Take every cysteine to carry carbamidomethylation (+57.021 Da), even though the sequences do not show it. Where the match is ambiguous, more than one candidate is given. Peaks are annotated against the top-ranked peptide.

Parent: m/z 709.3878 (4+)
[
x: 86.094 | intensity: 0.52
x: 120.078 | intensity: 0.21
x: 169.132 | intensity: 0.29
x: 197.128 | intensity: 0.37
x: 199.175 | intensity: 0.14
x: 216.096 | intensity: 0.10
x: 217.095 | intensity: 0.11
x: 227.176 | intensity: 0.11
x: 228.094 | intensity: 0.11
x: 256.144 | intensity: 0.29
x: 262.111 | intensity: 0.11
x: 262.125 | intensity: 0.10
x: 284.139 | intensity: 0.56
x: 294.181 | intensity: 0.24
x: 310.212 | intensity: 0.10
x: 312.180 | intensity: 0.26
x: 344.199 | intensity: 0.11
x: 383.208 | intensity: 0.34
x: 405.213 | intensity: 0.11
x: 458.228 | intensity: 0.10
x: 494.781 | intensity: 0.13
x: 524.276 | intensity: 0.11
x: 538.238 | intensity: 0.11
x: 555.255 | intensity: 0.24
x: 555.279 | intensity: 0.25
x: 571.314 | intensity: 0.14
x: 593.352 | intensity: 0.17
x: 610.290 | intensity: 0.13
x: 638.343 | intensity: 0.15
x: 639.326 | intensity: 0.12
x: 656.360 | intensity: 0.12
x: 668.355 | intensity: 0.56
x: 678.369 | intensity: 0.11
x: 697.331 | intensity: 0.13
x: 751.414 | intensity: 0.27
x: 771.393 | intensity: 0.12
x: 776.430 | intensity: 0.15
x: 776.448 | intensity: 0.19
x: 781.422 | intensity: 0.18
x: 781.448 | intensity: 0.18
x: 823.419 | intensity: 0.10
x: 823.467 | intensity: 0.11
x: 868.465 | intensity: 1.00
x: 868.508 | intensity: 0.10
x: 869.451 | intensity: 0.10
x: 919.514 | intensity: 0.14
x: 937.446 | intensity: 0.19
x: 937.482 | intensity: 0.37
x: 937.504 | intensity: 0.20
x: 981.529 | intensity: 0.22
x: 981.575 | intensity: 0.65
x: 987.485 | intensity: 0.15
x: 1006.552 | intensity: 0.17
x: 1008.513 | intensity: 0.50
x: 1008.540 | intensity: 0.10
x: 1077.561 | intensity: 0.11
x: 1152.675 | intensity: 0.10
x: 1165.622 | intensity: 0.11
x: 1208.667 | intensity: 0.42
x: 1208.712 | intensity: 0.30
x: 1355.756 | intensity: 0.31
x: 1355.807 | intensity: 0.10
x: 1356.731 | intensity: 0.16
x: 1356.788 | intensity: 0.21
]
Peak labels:
86.094	imm. L/I
120.078	imm. F
169.132	a(2)
197.128	b(2)
227.176	int. IL
256.144	int. PW-28
284.139	int. PW
310.212	b(3)
312.180	y(2)
383.208	int. PWV
538.238	y(4)-17
555.255	y(4)
593.352	b(5)
668.355	y(5)
678.369	y(12)^2+
776.430	y(14)^2+
781.422	y(6)
868.465	y(7)
919.514	b(9)-18
937.504	b(9)
981.529	y(8)
1006.552	b(10)-18
1077.561	b(11)-18
1208.667	y(11)
1355.756	y(12)
Hits:
1) VPIPWVSGTSASTPVFGGILSLINEHR | 99%
Chemical formula: C130H204N34O37; Mass error: +3.3 ppm; Intensity explained: 52%; Protein: Tripeptidyl-peptidase 1 (TPP1, O14773); Species: Homo sapiens; Observed mass: 2833.522 Da; Residues whose order the peaks leave open: V1-P2, P4-W5, V6-T9, S10-T13, P14-V15, G17-I19, N24-E25, H26-R27

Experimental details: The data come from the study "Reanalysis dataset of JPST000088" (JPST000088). The biological material was derived from Homo sapiens. The protein sample was treated with trypsin for digestion. Instrument: TripleTOF 5600.